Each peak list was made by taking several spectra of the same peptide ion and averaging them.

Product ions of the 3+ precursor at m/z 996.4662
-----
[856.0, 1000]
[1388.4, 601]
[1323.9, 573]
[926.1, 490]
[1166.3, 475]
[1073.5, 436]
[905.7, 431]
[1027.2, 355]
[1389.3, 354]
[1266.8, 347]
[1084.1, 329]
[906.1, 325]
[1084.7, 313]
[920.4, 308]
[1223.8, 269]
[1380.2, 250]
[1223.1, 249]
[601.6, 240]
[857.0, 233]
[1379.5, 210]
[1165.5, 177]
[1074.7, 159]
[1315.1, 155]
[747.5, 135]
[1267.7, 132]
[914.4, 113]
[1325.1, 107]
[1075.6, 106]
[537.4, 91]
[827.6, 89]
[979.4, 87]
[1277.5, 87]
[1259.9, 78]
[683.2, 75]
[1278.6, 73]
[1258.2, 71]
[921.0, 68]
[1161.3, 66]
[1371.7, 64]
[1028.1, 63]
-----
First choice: VIENSDYNGWVGC[Carbamidomethyl]EYKPQTTTEAGLR
Match probability: 0.99
Modifications: carbamidomethylation on C13 | Chemical formula: C129H195N35O45S | Intensity explained: 61% | Bond coverage: 13 of 25 | From protein: Hydroxypyruvate isomerase (hyi, P30147) | Residues: 227-252 | Protein's organism: Escherichia coli | Order taken from the database: V1-I2, G9-W10, C13-E14, P17-R26
Interpreted peaks:
537.4: y10^2
601.6: y11^2
683.2: y12^2
747.5: y7 or y13^2
827.6: y14^2
856.0: y15^2
905.7: y16^2
926.1: y24^3
1027.2: y18^2
1073.5: y10
1074.7: y10 13C
1084.1: y19^2
1161.3: b10-17
1165.5: y20^2
1223.1: y21^2
1266.8: y22^2
1277.5: b11
1278.6: b11 13C
1323.9: y23^2
1388.4: y24^2

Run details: Organism of origin: Escherichia coli. Fragmentation = CID. Low-resolution MS/MS; allow 0.5 m/z on fragment masses.